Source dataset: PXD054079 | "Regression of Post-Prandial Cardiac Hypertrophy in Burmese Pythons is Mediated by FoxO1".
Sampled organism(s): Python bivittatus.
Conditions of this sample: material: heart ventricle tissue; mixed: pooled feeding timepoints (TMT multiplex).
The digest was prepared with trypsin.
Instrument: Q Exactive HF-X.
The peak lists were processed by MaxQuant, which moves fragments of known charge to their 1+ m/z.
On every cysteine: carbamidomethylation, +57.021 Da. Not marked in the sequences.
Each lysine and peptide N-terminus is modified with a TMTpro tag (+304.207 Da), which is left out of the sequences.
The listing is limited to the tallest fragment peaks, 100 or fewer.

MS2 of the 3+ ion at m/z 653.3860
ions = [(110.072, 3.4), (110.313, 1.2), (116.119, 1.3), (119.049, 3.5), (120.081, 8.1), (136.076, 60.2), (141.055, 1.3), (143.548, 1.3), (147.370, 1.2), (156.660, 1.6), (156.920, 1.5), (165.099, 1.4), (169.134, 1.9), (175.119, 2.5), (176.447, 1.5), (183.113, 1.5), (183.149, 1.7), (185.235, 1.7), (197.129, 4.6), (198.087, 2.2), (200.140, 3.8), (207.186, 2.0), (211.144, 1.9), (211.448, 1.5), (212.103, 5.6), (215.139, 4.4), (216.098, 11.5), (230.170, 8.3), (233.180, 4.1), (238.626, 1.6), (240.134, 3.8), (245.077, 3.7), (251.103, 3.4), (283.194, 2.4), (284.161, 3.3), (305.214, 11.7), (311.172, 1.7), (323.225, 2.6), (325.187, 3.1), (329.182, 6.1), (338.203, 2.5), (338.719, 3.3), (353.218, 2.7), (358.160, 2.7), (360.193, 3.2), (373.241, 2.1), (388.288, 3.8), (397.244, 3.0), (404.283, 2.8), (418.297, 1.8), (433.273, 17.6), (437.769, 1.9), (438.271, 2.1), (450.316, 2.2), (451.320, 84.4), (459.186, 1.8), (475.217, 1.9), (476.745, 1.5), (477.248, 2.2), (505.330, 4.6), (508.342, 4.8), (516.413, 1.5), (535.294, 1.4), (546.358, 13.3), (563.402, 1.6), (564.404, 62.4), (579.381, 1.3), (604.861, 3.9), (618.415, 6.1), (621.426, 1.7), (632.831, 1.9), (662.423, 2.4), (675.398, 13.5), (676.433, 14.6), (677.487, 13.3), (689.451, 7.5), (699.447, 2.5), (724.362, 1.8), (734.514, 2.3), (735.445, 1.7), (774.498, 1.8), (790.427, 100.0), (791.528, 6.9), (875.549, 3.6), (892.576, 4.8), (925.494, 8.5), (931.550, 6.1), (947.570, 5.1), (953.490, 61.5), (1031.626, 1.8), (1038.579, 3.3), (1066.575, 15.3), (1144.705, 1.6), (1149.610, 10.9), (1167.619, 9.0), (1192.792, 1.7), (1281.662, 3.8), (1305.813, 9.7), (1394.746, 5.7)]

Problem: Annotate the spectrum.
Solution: 451.320 (y1 +K), 564.404 (y2 +L), 677.487 (y3 +L), 791.528 (y4 +N), 892.576 (y5 +T), 433.273 (b1 +Q), 546.358 (b2 +L), 675.398 (b3 +E), 790.427 (b4 +D), 953.490 (b5 +Y), 1066.575 (b6 +L), 1167.619 (b7 +T), 1281.662 (b8 +N), 1394.746 (b9 +L), 774.498 (y4-NH3), 875.549 (y5-NH3), 1149.610 (b7-H2O), 925.494 (a5), 1038.579 (a6), 197.129 (int(LT-H2O)), 198.087 (int(TN-H2O)), 215.139 (int(LT)), 216.098 (int(TN)), 245.077 (int(ED)), 311.172 (int(LTN-H2O)), 329.182 (int(LTN)), 358.160 (int(LED)), 136.076 (immonium Y), 305.214 (whole tag)

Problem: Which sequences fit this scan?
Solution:
* QLEDYLTNLLK | 99%